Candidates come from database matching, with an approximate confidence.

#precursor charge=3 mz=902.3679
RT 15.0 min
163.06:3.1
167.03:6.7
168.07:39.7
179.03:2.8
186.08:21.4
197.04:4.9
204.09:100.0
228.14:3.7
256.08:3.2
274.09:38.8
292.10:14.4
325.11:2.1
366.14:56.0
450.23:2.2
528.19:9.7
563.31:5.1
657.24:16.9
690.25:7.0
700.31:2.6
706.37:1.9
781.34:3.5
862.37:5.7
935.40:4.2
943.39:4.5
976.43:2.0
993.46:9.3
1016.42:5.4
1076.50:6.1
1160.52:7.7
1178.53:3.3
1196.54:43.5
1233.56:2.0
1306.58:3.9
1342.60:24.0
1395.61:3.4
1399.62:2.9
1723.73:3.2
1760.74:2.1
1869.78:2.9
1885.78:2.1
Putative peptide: NNSDISSTR, glycosylated (about 1712 Da of glycan, composition uncertain) (confidence 0.90)
Annotated peaks: 168.07 -> HexNAc-2H2O | 186.08 -> HexNAc-H2O | 204.09 -> HexNAc | 366.14 -> HexHexNAc | 450.23 -> y4 | 528.19 -> Hex2HexNAc | 563.31 -> y5 | 700.31 -> Y2^2 | 781.34 -> Y3^2 | 862.37 -> Y4^2 | 943.39 -> Y5^2 | 993.46 -> Y0 | 1196.54 -> Y1 | 1342.60 -> Y1+Fuc | 1399.62 -> Y2 | 1723.73 -> Y4 | 1885.78 -> Y5

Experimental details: Recorded for this sample: material: serum. The peptides result from digestion with trypsin. For these spectra the fragmentation method was HCD.